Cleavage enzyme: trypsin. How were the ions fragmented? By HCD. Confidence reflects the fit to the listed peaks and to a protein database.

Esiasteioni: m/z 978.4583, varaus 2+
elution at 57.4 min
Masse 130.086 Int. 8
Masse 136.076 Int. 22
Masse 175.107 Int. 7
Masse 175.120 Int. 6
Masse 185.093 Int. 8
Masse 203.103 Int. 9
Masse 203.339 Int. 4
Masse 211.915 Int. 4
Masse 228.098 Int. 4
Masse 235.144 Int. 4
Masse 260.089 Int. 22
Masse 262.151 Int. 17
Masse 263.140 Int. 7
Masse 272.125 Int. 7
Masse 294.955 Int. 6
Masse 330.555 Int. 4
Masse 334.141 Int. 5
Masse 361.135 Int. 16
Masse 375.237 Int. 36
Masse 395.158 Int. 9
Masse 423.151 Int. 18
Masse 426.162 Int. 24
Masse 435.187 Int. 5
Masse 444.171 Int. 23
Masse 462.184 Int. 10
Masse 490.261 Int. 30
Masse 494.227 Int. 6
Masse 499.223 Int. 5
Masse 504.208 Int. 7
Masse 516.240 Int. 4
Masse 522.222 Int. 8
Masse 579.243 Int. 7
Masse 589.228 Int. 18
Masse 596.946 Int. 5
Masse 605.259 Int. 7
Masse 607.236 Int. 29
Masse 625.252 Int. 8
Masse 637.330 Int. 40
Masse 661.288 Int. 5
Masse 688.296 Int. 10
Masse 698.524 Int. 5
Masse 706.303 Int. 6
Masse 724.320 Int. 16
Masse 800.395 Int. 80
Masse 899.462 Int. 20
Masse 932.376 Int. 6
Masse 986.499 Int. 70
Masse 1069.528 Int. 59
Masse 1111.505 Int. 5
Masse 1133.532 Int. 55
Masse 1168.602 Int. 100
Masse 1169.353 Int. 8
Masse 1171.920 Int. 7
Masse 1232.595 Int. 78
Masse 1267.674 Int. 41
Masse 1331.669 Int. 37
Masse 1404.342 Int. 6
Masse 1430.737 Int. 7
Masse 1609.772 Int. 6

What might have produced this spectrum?
TTSGDYVVM(ox)SVYFDLSR (confidence 0.99)

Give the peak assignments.
imm. Y at 136.076; a2 at 175.107; y1 at 175.120; b2-18 at 185.093; b2 at 203.103; internal YV-28 at 235.144; internal SGD at 260.089; y2 at 262.151; internal YV at 263.140; b3-18 at 272.125; internal VM(ox)S at 334.141; internal TSGD at 361.135; y3 at 375.237; internal SGDY at 423.151; internal GDYV at 435.187; b5-18 at 444.171; b5 at 462.184; y4 at 490.261; b6-18 at 607.236; b6 at 625.252; y5 at 637.330; b7-18 at 706.303; b7 at 724.320; y6 at 800.395; y7 at 899.462; y8 at 986.499; y9-64 at 1069.528; y9 at 1133.532; y10-64 at 1168.602; y10 at 1232.595; y11-64 at 1267.674; y11 at 1331.669; y12-64 at 1430.737; y13 at 1609.772

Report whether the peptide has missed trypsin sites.
No.

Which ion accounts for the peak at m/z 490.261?
m/z 490.261 represents y4, namely the last 4 residues (DLSR), charge 1+.

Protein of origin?
Gamma-aminobutyric acid receptor subunit gamma-2 (GABRG2, P18507), residues 254 to 270.